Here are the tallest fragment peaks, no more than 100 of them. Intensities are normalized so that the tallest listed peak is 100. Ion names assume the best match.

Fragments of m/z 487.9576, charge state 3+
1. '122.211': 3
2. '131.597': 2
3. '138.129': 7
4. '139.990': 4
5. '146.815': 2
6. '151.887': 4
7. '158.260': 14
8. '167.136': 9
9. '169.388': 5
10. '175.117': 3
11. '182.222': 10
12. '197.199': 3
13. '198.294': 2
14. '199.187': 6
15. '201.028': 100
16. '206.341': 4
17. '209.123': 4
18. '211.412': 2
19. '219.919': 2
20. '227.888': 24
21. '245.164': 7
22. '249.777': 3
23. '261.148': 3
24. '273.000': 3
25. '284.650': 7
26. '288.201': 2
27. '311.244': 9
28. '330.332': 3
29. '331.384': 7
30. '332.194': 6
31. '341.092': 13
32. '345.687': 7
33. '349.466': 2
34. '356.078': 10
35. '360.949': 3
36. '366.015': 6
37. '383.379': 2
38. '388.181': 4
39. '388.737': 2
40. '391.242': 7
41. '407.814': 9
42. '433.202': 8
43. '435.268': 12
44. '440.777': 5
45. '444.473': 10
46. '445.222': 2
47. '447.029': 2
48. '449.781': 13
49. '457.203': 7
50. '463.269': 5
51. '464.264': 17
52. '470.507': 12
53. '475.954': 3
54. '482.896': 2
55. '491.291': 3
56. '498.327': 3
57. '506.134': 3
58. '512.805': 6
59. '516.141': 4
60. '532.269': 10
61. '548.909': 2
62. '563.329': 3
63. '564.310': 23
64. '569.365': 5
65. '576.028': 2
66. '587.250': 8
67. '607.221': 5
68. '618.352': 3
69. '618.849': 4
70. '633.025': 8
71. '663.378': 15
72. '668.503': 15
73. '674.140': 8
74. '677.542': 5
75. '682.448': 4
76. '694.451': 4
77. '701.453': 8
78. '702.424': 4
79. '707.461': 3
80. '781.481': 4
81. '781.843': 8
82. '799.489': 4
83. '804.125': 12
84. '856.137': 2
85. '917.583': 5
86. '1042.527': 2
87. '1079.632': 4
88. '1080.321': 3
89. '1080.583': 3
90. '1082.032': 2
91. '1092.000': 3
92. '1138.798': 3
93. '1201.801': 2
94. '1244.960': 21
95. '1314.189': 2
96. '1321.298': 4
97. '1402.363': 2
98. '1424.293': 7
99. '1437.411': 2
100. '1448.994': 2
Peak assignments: y1 175.117 | y2 288.201 | y3 435.268 | y4 564.310 | y5 663.378 | y5^2 332.194 | y6^2 388.737 | y11^2 618.352 | b5 498.327 | b8 799.489 | b8-18 781.481 | y11^2 M+1 618.849
Rank 1: LITAVTSLVQ[Deamidated]FLR, probability 0.90
Error: -6.3 ppm
Cleavages seen: 8 of 12
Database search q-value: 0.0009
Precursor neutral mass: 1460.851 Da

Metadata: The material is from Bombyx mori. The peptides come from proteins digested with trypsin. Acquisition was done on LTQ Orbitrap.